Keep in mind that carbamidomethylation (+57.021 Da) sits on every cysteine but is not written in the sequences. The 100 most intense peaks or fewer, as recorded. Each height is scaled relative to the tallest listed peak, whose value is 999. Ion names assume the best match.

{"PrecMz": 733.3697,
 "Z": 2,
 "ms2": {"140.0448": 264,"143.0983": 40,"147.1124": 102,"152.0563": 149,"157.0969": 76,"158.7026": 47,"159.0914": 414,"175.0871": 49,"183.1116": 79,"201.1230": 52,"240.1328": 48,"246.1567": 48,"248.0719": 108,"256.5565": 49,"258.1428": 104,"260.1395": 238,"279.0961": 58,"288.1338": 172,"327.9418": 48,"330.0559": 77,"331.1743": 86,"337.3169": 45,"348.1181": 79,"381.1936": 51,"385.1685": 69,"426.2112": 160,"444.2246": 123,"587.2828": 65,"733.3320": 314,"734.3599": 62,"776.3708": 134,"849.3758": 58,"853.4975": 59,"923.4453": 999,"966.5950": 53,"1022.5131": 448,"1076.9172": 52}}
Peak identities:
147.1124,y(1) +K
776.3708,y(7)
923.4453,y(8) +F
1022.5131,y(9) +V
157.0969,b(2) +GV
258.1428,b(3) +T
444.2246,b(4) +W
201.1230,y(2)-NH3
240.1328,b(3)-H2O
426.2112,b(4)-H2O
260.1395,int(TW-CO)
288.1338,int(TW)
159.0914,immonium W
Assignment: GVTWVFEAEQTAK 99%
Molecular formula: C67H100N16O21; Bond coverage: 6 of 12; From protein: Mediator of RNA polymerase II transcription subunit 20 (mdt-20, Q9N5A1); Location: 2-14; Taxon: Caenorhabditis elegans; Measured neutral mass: 1464.725 Da

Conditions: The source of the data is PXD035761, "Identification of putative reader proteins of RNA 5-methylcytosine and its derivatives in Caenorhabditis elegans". The sample under study is from Caenorhabditis elegans. The sample: material: whole worm lysate, RNA bait pulldown; time: gravid adult; medium: NGM plates with E. coli HB101. Protein cleavage by trypsin. Instrument: Q Exactive. The peak lists were processed by MaxQuant, which moves fragments of known charge to their 1+ m/z.